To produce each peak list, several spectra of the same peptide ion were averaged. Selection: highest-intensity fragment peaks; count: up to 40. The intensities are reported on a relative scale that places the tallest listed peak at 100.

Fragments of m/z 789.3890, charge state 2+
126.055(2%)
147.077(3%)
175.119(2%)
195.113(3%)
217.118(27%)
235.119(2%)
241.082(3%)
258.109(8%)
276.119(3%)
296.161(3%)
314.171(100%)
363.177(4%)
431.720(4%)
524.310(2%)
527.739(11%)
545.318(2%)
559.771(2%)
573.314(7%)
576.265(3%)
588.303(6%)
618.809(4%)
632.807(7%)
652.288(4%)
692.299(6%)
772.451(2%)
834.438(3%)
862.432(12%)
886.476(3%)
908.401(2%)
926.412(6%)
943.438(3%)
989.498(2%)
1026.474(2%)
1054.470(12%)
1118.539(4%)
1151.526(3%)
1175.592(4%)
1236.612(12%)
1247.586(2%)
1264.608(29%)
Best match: IRYWVDSPEEQR 0.60
Fragment assignments:
  175.12 y1

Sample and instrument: Derived from Escherichia coli. MS/MS fragmentation: HCD.